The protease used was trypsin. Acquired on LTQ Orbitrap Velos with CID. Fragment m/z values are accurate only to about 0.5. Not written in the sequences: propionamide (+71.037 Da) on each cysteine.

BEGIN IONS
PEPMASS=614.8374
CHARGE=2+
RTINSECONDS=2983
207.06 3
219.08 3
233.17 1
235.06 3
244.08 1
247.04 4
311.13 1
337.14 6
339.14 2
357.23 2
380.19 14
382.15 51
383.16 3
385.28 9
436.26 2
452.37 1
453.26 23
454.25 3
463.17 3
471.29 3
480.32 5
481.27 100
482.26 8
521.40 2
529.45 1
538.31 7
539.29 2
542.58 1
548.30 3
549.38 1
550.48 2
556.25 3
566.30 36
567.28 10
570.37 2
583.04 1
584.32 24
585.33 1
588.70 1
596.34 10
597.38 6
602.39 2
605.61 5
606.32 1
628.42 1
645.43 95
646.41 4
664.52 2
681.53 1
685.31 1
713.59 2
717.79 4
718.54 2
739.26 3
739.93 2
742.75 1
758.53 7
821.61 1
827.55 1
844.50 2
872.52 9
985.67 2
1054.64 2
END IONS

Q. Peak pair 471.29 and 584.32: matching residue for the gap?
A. The observed gap, 113.03, agrees with the residue mass of leucine or isoleucine (L/I), 113.08.

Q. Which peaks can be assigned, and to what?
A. 385.28 y3 +PIR, 548.30 y4 +Y, 645.43 y5 +P, 758.53 y6 +I, 380.19 y6(2+), 872.52 y7 +N, 985.67 y8 +I, 471.29 b4, 584.32 b5 +I, 844.50 b7 +PY, 453.26 b4-18, 566.30 b5-18, 556.25 a5, 549.38 y4 iso1, 585.33 b5 iso1, 646.41 y5 iso1

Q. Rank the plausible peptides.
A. ENINIPYPIR
Match probability: 99%
Could also be: none